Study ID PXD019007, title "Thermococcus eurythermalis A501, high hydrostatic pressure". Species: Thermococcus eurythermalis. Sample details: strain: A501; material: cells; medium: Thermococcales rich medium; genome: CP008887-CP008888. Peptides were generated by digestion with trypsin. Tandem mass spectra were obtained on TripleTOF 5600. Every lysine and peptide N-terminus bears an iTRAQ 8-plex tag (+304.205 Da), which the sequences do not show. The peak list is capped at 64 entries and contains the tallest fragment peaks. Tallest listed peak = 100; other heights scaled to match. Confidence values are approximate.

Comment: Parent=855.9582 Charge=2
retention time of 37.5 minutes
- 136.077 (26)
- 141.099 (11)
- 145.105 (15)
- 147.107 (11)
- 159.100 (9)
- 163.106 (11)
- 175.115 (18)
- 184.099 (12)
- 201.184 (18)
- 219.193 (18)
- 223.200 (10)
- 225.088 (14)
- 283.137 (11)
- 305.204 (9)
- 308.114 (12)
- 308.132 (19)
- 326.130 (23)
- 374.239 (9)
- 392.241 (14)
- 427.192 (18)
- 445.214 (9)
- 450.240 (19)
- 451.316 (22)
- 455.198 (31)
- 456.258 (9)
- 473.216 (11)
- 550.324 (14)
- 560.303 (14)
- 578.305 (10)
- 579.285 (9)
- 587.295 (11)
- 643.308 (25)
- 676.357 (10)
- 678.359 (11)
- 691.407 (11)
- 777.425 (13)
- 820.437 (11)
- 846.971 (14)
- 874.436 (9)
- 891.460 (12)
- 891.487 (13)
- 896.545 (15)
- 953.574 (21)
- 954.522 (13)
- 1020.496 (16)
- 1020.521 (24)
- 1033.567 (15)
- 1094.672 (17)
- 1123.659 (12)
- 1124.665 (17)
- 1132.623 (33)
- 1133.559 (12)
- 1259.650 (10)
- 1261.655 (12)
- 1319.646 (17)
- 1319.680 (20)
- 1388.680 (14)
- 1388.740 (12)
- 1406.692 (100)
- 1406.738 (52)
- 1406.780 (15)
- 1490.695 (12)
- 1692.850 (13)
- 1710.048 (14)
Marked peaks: 175.115 [y(1)], 392.241 [b(1)], 450.240 [y(3)], 550.324 [a(2)], 560.303 [b(2)-H2O], 579.285 [y(4)], 678.359 [y(5)], 691.407 [b(3)], 777.425 [y(6)], 820.437 [b(4)], 874.436 [y(7)-NH3], 891.460 [y(7)], 1020.521 [y(8)], 1033.567 [b(6)], 1132.623 [b(7)], 1261.655 [b(8)], 1319.680 [y(10)]
Proposed sequence: SWIENVVEFQR (prob. 0.99)
Chemical formula: C71[13C]7H119N20[15N]O22
Monoisotopic mass: 1709.9044 Da
Precursor mass error: -1.5 ppm
Bond coverage: 8 of 10
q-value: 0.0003
Protein's organism: Thermococcus eurythermalis
Neutral mass: 1709.902 Da
Order not shown by the fragments: W2-I3, F9-Q10